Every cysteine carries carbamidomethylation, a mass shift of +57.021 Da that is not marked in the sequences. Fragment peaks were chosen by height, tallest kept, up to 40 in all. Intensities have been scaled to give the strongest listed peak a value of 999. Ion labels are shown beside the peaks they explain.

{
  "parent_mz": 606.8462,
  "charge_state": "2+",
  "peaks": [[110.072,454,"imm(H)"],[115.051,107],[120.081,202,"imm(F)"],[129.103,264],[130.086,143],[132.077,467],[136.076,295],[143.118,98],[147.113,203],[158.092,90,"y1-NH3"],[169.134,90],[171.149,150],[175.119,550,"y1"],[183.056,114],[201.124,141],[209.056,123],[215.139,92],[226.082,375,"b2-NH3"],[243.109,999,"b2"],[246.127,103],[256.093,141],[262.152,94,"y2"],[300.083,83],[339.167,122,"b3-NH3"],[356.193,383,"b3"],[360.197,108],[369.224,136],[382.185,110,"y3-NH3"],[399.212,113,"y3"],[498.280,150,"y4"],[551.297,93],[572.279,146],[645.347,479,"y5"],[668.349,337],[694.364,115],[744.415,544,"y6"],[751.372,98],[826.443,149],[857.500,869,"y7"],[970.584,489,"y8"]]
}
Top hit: NQILVFVHSR (99%)
Molecular formula: C55H89N17O14
Error: +0.3 ppm
Intensity explained: 61%
Cleavages seen: 8 of 9
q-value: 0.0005
Precursor neutral mass: 1211.678 Da
Stretches of unproven order: N1-Q2

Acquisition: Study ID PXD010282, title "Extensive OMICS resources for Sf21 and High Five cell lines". The study covers Spodoptera frugiperda and Trichoplusia ni. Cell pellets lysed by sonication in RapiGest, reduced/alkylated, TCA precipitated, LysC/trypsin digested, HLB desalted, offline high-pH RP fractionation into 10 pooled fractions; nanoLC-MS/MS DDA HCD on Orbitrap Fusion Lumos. The sample: strain: Sf21; material: cells; extract: tryptic peptides, high pH reversed-phase prefractionated; method: MaxQuant Andromeda peak list, HCD FTMS. The protein sample was treated with trypsin for digestion. Fragment m/z values are singly charged equivalents where a charge could be assigned, and as recorded otherwise.